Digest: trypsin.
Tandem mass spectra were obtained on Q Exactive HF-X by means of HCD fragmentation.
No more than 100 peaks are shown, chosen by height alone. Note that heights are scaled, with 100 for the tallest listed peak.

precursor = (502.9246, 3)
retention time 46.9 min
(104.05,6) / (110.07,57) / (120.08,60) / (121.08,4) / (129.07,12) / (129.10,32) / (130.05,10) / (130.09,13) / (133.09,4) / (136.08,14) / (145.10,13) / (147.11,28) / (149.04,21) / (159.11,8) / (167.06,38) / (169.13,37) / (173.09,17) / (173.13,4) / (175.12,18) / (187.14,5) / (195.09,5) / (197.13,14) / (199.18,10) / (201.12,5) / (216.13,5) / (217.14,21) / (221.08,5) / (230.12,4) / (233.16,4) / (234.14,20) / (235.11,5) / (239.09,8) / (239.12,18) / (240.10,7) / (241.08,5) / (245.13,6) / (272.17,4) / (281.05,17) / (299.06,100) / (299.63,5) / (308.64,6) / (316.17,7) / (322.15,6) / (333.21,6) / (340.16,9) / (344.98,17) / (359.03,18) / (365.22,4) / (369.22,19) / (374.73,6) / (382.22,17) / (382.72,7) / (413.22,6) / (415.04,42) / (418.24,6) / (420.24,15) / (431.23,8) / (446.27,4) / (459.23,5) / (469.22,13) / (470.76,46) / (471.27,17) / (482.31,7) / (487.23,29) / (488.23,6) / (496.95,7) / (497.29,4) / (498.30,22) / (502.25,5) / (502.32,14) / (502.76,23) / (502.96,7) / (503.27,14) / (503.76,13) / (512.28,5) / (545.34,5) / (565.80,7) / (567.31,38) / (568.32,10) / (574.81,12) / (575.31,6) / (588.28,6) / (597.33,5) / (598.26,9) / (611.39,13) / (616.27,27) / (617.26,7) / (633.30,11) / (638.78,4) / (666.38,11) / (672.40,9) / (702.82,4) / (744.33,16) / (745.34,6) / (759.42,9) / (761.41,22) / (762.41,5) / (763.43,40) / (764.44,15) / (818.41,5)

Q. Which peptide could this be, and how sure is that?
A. HTTFEQPVFSVSK 0.99

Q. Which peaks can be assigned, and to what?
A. 147.11 [y1 +K], 234.14 [y2 +S], 333.21 [y3 +V], 420.24 [y4 +S], 567.31 [y5 +F], 666.38 [y6 +V], 763.43 [y7 +P], 382.22 [y7 2+], 239.12 [b2 +HT], 340.16 [b3 +T], 487.23 [b4 +F], 616.27 [b5 +E], 308.64 [b5 2+], 744.33 [b6 +Q], 129.10 [y1-H2O], 130.09 [y1-NH3], 216.13 [y2-H2O], 322.15 [b3-H2O], 469.22 [b4-H2O], 598.26 [b5-H2O], 299.63 [b5-H2O 2+], 459.23 [a4], 431.23 [PVFS internal], 110.07 [Imm-H], 120.08 [Imm-F], 121.08 [Imm-F iso1], 382.72 [y7 2+ iso1], 488.23 [b4 iso1], 568.32 [y5 iso1], 745.34 [b6 iso1], 764.44 [y7 iso1]
Probably co-isolated: RLIDLHSPSEIVK, 3+, precursor 502.96. Ions: 498.30 [b4], 611.39 [b5], 672.40 [y6], 759.42 [y7]